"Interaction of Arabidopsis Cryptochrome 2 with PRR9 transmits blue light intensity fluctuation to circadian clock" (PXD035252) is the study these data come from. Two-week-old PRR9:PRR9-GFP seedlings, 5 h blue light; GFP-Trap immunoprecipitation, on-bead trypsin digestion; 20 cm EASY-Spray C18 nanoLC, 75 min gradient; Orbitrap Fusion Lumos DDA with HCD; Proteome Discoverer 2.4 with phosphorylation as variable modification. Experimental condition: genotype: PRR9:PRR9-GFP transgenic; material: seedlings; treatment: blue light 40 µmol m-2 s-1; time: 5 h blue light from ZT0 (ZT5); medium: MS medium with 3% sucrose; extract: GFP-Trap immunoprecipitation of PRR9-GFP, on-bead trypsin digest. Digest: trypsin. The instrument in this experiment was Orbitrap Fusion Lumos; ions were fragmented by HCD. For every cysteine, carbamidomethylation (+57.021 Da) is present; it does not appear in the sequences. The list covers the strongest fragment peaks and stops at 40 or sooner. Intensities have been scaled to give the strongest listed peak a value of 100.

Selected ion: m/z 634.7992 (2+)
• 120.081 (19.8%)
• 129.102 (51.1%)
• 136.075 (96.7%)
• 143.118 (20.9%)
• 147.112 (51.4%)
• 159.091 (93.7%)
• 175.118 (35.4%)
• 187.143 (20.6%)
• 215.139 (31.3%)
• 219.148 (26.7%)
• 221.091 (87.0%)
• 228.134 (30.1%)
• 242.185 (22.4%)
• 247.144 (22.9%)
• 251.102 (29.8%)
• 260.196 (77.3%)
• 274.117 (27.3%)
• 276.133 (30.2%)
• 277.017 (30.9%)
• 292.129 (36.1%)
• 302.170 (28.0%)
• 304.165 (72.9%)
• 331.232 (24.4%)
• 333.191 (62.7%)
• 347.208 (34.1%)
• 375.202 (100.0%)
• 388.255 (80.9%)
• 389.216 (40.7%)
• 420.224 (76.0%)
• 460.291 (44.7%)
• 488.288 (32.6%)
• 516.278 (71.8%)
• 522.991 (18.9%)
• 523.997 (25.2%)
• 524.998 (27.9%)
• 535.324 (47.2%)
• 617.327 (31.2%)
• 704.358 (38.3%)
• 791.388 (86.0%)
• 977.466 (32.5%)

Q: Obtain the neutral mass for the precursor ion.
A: A neutral mass of 1267.584 Da follows from (m/z − 1.00728) × 2.

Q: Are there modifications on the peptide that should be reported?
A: None.

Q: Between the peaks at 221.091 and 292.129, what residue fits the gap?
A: That is a gap of 71.038, so it matches alanine (A) (residue mass 71.037).

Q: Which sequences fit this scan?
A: YGAWSSTPTGNK
Chance of being right: 99%
Lower-ranked matches: none in contention

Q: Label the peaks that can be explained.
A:
129.102  y1-H2O+
136.075  immonium Y
147.112  y1+
159.091  immonium W
221.091  b2+
274.117  b3-H2O+
292.129  b3+
516.278  y5+
617.327  y6+
704.358  y7+
791.388  y8+
977.466  y9+

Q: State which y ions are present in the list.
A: y1, y5, y6, y7, y8 and y9.

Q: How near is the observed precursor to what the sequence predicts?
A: That is an error of +0.4 ppm, since the calculated m/z is 634.7989.